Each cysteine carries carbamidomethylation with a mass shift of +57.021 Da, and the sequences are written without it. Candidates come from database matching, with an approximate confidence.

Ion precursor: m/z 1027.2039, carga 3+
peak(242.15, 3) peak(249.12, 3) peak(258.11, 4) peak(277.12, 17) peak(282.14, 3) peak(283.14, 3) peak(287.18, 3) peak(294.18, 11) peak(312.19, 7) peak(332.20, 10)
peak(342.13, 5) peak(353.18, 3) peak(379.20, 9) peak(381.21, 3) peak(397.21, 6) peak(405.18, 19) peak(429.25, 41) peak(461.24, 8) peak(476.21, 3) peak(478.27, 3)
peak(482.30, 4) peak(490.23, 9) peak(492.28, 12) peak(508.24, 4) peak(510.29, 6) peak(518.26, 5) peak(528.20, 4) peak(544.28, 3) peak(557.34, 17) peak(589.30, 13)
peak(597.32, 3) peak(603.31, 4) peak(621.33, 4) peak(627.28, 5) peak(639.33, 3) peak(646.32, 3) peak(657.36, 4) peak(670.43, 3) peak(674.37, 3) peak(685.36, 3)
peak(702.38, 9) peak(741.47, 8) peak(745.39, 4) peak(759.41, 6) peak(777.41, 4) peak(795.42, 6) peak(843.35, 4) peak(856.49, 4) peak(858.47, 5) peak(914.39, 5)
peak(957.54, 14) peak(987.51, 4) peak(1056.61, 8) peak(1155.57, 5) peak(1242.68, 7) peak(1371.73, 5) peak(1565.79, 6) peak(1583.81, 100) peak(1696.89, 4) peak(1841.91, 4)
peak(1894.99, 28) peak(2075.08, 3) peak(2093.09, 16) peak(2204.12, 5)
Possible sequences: {"AIFEQLGVEPTPTIPDEWVTDAIKPGQK": 0.99}
Modified residues: none
Mass error: -0.5 ppm
Backbone bonds with an ion: 19 of 27
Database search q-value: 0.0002
Order taken from the database: A1-F3, P10-T11, P12-T13, P15-D16, P25-K28
Peak identities:
internal-QL	242.15
internal-FE-CO	249.12
internal-EQ	258.11
internal-FE	277.12
internal-PGQ	283.14
b3	332.20
internal-PDE	342.13
internal-PTPT	397.21
internal-FEQ	405.18
y4	429.25
b4	461.24
internal-PTPTI	510.29
internal-IFEQ	518.26
y5	557.34
b5	589.30
internal-PDEWV	627.28
y6	670.43
b6-NH3	685.36
b6	702.38
y7	741.47
b7	759.41
y8	856.49
b8	858.47
y9	957.54
b9	987.51
y10	1056.61
y11	1242.68
y12	1371.73
y14-H2O	1565.79
y14	1583.81
y15	1696.89
y17	1894.99
y19-H2O	2075.08
y19	2093.09
y20-H2O	2204.12

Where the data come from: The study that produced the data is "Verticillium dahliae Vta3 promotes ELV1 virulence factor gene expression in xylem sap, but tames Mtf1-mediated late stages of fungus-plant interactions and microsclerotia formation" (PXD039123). This sample is of Verticillium dahliae JR2 origin. Sample details: strain: JR2; material: mycelium; medium: potato dextrose medium; time: 5 days growth; extract: GFP-Trap pull-down eluate. The sample was digested using trypsin. Mass spectrometer: Q Exactive HF. Multiply charged fragments may be listed at their singly charged m/z, since the data were charge-deconvoluted.